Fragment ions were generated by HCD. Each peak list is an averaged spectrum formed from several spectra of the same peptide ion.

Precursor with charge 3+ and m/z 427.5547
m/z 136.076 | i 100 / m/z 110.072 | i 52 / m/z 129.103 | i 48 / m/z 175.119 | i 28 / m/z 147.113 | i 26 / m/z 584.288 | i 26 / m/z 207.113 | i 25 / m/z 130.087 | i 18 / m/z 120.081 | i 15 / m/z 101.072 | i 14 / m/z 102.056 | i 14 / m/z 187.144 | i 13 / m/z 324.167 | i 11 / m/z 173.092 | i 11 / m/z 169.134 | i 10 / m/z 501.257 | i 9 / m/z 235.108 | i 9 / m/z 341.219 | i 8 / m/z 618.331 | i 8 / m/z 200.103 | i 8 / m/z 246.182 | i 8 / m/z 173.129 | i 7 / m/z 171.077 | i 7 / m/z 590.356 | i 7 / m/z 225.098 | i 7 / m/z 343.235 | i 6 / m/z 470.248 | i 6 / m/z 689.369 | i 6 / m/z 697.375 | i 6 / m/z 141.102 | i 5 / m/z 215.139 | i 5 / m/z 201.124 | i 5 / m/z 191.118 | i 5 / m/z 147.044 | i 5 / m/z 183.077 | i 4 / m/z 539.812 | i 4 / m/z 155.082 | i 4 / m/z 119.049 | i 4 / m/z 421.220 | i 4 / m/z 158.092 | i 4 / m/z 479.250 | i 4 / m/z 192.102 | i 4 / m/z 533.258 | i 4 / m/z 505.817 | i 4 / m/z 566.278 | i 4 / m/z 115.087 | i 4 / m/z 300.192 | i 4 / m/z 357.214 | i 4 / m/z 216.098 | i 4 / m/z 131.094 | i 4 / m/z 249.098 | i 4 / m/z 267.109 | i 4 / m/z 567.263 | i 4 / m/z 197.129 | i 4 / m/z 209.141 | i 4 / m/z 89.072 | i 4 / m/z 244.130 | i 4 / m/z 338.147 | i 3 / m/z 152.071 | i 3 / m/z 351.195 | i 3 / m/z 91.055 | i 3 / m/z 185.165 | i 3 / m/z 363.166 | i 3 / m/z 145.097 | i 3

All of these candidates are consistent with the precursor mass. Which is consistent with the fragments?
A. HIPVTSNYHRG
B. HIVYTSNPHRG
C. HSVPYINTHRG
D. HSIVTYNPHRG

C. Series b and y, matched ions: 0 for A, 1 for B, 7 for C and 2 for D.

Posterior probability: 0.99
Assignments: 110.072 imm(H), 136.076 imm(Y), 225.098 b2, 324.167 b3, 351.195 y3-H2O, 421.220 b4, 470.248 y4, 479.250 y8++, 566.278 b5-H2O, 567.263 y5-NH3, 584.288 b5, 697.375 b6